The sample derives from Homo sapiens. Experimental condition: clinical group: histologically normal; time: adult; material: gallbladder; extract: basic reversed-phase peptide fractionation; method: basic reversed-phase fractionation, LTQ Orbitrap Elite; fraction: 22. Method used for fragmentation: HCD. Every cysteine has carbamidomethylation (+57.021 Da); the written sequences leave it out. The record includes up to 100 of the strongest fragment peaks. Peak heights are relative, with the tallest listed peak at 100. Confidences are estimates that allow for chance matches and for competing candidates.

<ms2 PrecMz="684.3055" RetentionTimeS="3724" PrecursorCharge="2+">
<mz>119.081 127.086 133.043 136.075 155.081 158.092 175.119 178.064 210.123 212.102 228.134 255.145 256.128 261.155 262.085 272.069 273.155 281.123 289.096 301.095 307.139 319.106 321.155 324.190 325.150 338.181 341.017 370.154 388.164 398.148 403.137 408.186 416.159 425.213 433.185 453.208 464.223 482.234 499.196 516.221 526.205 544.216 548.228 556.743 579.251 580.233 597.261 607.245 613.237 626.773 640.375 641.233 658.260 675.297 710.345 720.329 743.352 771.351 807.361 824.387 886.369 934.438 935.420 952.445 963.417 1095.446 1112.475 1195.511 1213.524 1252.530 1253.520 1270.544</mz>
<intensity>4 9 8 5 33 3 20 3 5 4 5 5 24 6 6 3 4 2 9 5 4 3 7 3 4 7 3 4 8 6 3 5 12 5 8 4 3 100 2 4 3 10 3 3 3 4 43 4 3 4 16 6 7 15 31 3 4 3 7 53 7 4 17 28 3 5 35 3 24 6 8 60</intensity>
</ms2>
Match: PGTCQNLDGSYR
Match confidence: very strong, 99%
Calculated monoisotopic mass: 1366.5936 Da
Error: +2.1 ppm
Matched intensity: 87%
Backbone bonds with an ion: 11 of 11
Protein match: Fibrillin-1 (FBN1, P35555)
Position in protein: 1986-1997
Taxon: Homo sapiens
Measured neutral mass: 1366.596 Da
Assigned peaks: 127.086 = a2 | 133.043 = C(cam) immonium | 136.075 = Y immonium | 155.081 = b2 | 158.092 = y1-17 | 175.119 = y1 | 228.134 = a3 | 256.128 = b3 | 262.085 = int. TC | 289.096 = int. CQ | 301.095 = int. GTC-18 | 319.106 = int. GTC | 321.155 = y2-17 | 338.181 = y2 | 388.164 = a4 | 398.148 = b4-18 | 403.137 = int. CQN | 408.186 = y3-17 | 416.159 = b4 | 425.213 = y3 | 464.223 = y4-18 | 482.234 = y4 | 516.221 = a5 | 526.205 = b5-18 | 544.216 = b5 | 548.228 = y9-17^2+ | 556.743 = y9^2+ | 579.251 = y5-18 | 580.233 = y5-17 | 597.261 = y5 | 626.773 = y11-18^2+ | 641.233 = b6-17 | 658.260 = b6 | 675.297 = p-18^2+ | 710.345 = y6 | 743.352 = a7 | 771.351 = b7 | 807.361 = y7-17 | 824.387 = y7 | 886.369 = b8 | 934.438 = y8-18 | 935.420 = y8-17 | 952.445 = y8 | 1095.446 = y9-17 | 1112.475 = y9 | 1195.511 = y10-18 | 1213.524 = y10 | 1252.530 = y11-18 | 1253.520 = y11-17 | 1270.544 = y11